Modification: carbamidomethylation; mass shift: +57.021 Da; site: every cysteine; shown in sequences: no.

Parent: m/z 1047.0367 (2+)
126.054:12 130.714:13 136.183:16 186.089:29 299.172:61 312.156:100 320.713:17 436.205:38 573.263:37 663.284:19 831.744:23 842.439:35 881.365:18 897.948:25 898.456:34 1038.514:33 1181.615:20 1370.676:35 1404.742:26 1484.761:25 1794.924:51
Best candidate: QGLPVDIYDHLGLVHSDSK, probability 0.90
Elemental formula: C93H145N25O30 | Calculated monoisotopic mass: 2092.0589 Da | Precursor mass error: -0.0 ppm | Matched intensity: 75% | Cleavages seen: 6 of 18 | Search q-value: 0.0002 | From protein: Bifunctional lysine-specific demethylase and histidyl-hydroxylase (LOC113505739, A0A7E5WU31) | Stretches of unproven order: Q1-G2, P4-I7, Y8-L11, G12-V14, S16-K19
Assigned peaks:
* 436.205 = y4
* 573.263 = y5
* 842.439 = y8
* 1370.676 = y12
* 1794.924 = y16
* 897.948 = y16++
* 186.089 = b2
* 299.172 = b3
* 1404.742 = b13-NH3
* 1038.514 = precursor-NH3++
* 312.156 = int PVD
* 898.456 = y16++ M+1

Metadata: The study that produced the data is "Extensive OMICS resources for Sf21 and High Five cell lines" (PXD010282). Organisms in this study: Spodoptera frugiperda and Trichoplusia ni. Experimental condition: strain: High Five; material: cells; extract: tryptic peptides, high pH reversed-phase prefractionated; method: MaxQuant Andromeda peak list, HCD FTMS. Proteins were cut into peptides with trypsin. Charge deconvolution was applied to those fragments whose charge was readable.